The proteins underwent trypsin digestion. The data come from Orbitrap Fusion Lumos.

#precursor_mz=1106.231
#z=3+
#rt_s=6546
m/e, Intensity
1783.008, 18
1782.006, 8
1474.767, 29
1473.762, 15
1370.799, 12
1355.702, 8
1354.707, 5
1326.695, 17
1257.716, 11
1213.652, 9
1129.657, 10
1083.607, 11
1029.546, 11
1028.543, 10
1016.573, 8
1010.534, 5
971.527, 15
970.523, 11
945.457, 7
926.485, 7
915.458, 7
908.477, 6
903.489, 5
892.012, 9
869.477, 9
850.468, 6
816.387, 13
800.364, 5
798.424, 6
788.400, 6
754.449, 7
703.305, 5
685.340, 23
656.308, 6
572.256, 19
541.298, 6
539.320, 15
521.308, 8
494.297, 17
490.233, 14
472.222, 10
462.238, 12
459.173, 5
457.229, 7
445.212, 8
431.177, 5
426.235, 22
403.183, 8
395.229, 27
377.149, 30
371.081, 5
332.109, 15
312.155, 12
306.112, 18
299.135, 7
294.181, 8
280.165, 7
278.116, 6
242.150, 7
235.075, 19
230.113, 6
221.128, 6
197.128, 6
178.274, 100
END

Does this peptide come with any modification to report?
Yes, it is modified: oxidation on M1.

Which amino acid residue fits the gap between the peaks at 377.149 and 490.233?
Observed 113.084, residue mass 113.084, matched to leucine or isoleucine (L/I).

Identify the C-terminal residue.
Lysine, written K.

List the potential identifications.
M(+15.99)SAALPSIQLPVDYNNLFNEITDFLVTFK (0.99)

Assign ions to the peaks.
b4 377.149, y3 395.229, y7-H2O++ 426.235, b2 235.075, b3 306.112, y11 1326.695, y4 494.297, int(PSIQL) 539.320, y12 1473.762, b5 490.233, a5 462.238, int(PVD) 312.155, b10 isotope 1029.546, y8 970.523, y9 1083.607, b5-H2O 472.222, b10 1028.543, y7 869.477, y2 294.181, b9 915.458, y6 754.449, int(SAA) 230.113, a3 278.116, b7-H2O 656.308, int(PVDYNN) 703.305, b10-H2O 1010.534

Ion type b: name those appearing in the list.
b2, b3, b4, b5, b9 and b10.

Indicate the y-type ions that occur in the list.
y2, y3, y4, y6, y7, y8, y9, y11 and y12.

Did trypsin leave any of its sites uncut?
No missed sites.

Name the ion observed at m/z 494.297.
m/z 494.297 is identified as y4, representing the last 4 residues (VTFK), charge 1+.